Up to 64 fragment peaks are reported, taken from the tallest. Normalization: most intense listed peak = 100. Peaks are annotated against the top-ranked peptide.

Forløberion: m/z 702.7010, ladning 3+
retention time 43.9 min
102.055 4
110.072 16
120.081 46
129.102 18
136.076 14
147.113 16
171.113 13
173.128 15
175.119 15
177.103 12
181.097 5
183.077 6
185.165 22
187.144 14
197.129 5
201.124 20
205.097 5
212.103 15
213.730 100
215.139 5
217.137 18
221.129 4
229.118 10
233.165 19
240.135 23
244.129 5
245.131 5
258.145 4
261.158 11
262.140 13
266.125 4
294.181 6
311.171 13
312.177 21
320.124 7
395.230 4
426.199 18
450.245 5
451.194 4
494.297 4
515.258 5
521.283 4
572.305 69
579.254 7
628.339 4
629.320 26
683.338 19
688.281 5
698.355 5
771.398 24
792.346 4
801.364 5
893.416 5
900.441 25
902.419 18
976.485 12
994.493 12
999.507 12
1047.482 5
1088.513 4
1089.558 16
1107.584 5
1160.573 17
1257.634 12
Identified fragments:
mz,ion
147.113,y1
262.140,y2
572.305,y5
771.398,y7
900.441,y8
999.507,y9
258.145,b3
994.493,b11
1107.584,b12
129.102,y1-H2O
244.129,y2-H2O
683.338,y6-NH3
240.135,b3-H2O
311.171,b4-H2O
976.485,b11-H2O
1089.558,b12-H2O
426.199,internal EAQP
102.055,imm(E)
110.072,imm(H)
Rank 1: GSLAAVAHAQ(+0.98)SLVEAQPNVDK [medium]

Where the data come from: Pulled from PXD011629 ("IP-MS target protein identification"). Conditions of this sample: material: SDS-PAGE gel band of immunoprecipitate; treatment: immunoprecipitation with monoclonal antibody; extract: antibody pull-down, in-gel digest. Digestion was done with trypsin. Precursors were fragmented using HCD.